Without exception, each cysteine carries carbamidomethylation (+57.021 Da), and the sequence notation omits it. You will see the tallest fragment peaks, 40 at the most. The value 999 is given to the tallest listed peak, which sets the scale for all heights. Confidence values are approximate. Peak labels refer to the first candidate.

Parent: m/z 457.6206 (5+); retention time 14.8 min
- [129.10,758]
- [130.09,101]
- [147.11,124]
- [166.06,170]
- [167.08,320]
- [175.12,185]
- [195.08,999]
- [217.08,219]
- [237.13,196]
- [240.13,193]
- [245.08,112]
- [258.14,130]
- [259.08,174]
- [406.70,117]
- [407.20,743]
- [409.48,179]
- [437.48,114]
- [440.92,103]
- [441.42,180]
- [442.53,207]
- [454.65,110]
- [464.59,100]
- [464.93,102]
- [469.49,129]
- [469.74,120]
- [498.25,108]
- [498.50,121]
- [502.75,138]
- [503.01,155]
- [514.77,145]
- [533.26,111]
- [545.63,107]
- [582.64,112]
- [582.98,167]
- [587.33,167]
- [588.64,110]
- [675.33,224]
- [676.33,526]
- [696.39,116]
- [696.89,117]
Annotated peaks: [(129.10, "y(1)-H2O"), (259.08, "b(2)-H2O"), (587.33, "y(9) 2+"), (514.77, "y(8)-NH3 2+"), (258.14, "y(2)-NH3"), (147.11, "y(1)"), (696.89, "y(11) 2+ M+1"), (696.39, "y(11) 2+"), (588.64, "y(14) 3+"), (545.63, "y(13) 3+"), (440.92, "y(10) 3+"), (464.93, "y(11) 3+ M+1"), (130.09, "y(1)-NH3"), (464.59, "y(11) 3+")]
Match: EM[Oxidation]DEEDKAFKQKQKEEQK
Certainty: 90%
Chemical formula: C95H154N26O37S
Precursor error: -1.0 ppm
Matched intensity: 28%
Bonds covered: 6 of 17
Source protein: Translation machinery-associated protein 7 (TMA7, Q9Y2S6)
Position in protein: 21-38
Observed mass: 2283.067 Da
Residues whose order the peaks leave open: E1-E4, D6-K7, K10-Q17

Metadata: Source organism: Homo sapiens. The sample: clinical group: histologically normal; time: fetal; material: gut; extract: basic reversed-phase peptide fractionation; method: basic reversed-phase fractionation, LTQ Orbitrap Elite; fraction: 03. Proteins were digested with trypsin. The method of fragmentation was HCD.